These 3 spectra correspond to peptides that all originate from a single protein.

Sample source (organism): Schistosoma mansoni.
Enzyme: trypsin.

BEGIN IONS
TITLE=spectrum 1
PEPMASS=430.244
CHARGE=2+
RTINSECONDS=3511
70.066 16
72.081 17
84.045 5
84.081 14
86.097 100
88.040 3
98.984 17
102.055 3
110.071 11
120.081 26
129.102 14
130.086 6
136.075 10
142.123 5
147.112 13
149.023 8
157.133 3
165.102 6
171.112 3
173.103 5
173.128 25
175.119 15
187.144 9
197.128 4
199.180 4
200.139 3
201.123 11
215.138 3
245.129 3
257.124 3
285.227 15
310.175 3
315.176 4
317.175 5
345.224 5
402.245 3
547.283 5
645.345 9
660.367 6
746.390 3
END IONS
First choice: LTGWLNR
ID confidence: probable
Alternative assignments: none close
Explained peaks:
y1 175.119
y3 402.245
y5 645.345
y6 746.390
b2 215.138
b2-H2O 197.128
a2 187.144
immonium L/I 86.097

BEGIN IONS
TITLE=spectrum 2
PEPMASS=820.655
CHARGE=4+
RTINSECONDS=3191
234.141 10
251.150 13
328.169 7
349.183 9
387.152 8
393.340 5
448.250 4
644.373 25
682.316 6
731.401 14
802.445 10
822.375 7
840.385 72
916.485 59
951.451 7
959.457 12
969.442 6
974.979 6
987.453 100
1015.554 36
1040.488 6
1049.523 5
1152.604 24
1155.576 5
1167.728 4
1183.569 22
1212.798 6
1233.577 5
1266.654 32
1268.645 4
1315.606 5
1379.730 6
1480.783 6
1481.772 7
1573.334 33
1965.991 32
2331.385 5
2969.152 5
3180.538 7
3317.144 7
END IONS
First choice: HLTASGDTGFPVMPSSDVTLNHVNASPVVSSR
ID confidence: secure
Alternative assignments: none close
Explained peaks:
y3 349.183
y4 448.250
y6 644.373
y7 731.401
y8 802.445
y9 916.485
y10 1015.554
y11 1152.604
y12 1266.654
y13 1379.730
y14 1480.783
y19 1965.991
b2 251.150
b7 682.316
b9 840.385
b10 987.453
b12 1183.569
y19-NH3++ 974.979
b9-H2O 822.375
b10-H2O 969.442
a10 959.457
a12 1155.576
int. PVM 328.169
int. PSSD 387.152

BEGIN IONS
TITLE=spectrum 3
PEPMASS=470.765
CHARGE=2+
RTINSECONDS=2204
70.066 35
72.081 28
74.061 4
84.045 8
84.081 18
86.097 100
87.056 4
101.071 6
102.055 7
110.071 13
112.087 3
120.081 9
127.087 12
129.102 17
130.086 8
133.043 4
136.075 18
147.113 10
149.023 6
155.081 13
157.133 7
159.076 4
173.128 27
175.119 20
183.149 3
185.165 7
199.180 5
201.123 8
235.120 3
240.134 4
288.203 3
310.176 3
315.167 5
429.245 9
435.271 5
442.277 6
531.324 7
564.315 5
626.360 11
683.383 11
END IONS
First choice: GSLGPSPGLR
ID confidence: secure
Alternative assignments: none close
Explained peaks:
y1 175.119
y2 288.203
y4 442.277
y6 626.360
y7 683.383
b4 315.167
b3-H2O 240.134
int. GP-CO 127.087
int. GP 155.081
int. SL-CO 173.128
int. SL 201.123
immonium P 70.066
immonium L/I 86.097
immonium R-NH3 112.087

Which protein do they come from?
TIR domain-containing protein (A0A5K4F3K7).

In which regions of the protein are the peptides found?
LTGWLNR (166-172), HLTASGDTGFPVMPSSDVTLNHVNASPVVSSR (228-259), GSLGPSPGLR (260-269).

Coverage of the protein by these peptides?
In residues: 49 of 420, or 12%.